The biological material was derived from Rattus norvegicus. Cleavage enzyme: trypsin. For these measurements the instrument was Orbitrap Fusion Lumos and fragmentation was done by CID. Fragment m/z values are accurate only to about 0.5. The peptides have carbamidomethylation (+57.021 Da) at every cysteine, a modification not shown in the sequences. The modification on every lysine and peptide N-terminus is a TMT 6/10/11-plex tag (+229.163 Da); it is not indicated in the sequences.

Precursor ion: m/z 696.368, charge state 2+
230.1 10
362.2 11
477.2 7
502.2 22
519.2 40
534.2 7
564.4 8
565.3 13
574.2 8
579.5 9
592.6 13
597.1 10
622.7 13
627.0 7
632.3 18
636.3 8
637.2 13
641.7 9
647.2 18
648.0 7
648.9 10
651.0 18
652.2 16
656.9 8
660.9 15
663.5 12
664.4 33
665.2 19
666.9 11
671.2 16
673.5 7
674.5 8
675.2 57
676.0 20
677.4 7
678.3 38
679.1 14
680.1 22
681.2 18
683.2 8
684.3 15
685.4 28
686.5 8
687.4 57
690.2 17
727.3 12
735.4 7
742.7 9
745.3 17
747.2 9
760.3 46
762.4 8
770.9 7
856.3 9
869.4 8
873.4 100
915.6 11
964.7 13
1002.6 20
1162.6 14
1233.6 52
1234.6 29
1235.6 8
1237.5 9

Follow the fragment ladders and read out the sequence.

Precursor m/z 696.368 at 2+ works out to 1390.721 Da neutral mass.

y ions in order from the C-terminus, measured from water plus a proton (19.018):
y(n) 519.2: +500.2 = a gap that this step does not resolve
y(n) 632.3: +113.1 = L/I
y(n) 745.3: +113.0 = L/I
y(n) 915.6: +170.3 = possibly A + V, or G + L/I
y(n) 1002.6: +87.0 = S
Step from the last y ion to MH+: 389.1 = C(+57.02) with the terminal +229.16

b series, read from the N-terminus, starting from a proton (1.007):
b2 477.2: +476.2 = possibly C(+57.02) + S, after taking off the terminal +229.16
b3 534.2: +57.0 = G
b4 647.2: +113.0 = L/I
b5 760.3: +113.1 = L/I
b6 873.4: +113.1 = L/I
The whole peptide (MH+ - H2O) lies 500.3 above the last b ion, matching a gap that this step does not resolve

These steps get as far as CSGLLL{500.2}, leaving the gaps open. Read L as L or I.

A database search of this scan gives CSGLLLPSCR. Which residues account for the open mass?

PSC(+57.02)R accounts for the 500.2 gap (calc. 500.217).
Total: 1390.726 Da calculated, 1390.721 Da from the precursor.

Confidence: near certain
Peak labels:
- a1, 362.2
- b2, 477.2
- y4-NH3 or y9++, 502.2
- y4, 519.2
- b3, 534.2
- y5, 632.3
- b4, 647.2
- p-H2O++, 687.4
- y6-H2O, 727.3
- y6, 745.3
- b5, 760.3
- b6, 873.4
- y8, 915.6
- y9, 1002.6